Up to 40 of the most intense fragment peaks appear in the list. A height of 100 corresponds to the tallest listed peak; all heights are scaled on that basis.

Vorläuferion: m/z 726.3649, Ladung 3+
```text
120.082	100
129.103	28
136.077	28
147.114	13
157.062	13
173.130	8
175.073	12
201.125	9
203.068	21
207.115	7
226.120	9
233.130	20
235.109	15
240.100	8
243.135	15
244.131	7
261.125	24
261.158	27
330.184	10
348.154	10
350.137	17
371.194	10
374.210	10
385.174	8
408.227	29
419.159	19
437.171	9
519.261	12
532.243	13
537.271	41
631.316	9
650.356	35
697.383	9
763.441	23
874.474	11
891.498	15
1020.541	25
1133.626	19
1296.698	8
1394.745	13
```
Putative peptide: SDFSLFSPYLEQLIEFNK - confident, 99%
Chemical formula: C103H149N21O31; Backbone bonds with an ion: 14 of 17; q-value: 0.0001; Taxon: Bacillus subtilis; Measured neutral mass: 2176.073 Da; Order not fixed by the main ion series: S1-D2, L5-S7
Assignments:
```text
120.082	100 "Imm-F"
129.103	28 "y1-H2O"
136.077	28 "Imm-Y"
147.114	13 "y1"
157.062	13 "unknown"
173.130	8 "SL-CO internal"
175.073	12 "a2"
201.125	9 "SL internal"
203.068	21 "b2"
207.115	7 "FS-CO internal"
226.120	9 "unknown"
233.130	20 "PY-CO internal"
235.109	15 "FS internal"
240.100	8 "unknown"
243.135	15 "LE internal"
244.131	7 "y2-NH3"
261.125	24 "PY internal"
261.158	27 "y2"
330.184	10 "unknown"
348.154	10 "unknown"
350.137	17 "b3"
371.194	10 "LEQ internal"
374.210	10 "PYL internal"
385.174	8 "unknown"
408.227	29 "y3"
419.159	19 "b4-H2O"
437.171	9 "b4"
519.261	12 "y4-H2O"
532.243	13 "b5-H2O"
537.271	41 "y4"
631.316	9 "PYLEQ internal"
650.356	35 "y5"
697.383	9 "y11²⁺"
763.441	23 "y6"
874.474	11 "y7-NH3"
891.498	15 "y7"
1020.541	25 "y8"
1133.626	19 "y9"
1296.698	8 "y10"
1394.745	13 "unknown"
```

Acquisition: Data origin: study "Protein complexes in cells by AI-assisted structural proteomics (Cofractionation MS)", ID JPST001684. The sample analysed here came from Bacillus subtilis subsp. subtilis str. 168. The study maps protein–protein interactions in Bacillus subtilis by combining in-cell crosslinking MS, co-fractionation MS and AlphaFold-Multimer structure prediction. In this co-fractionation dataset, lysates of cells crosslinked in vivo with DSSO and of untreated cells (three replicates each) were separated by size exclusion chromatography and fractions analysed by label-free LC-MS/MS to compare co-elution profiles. Sample details: strain: 168. Protease used: trypsin. The measurements were made on Q Exactive.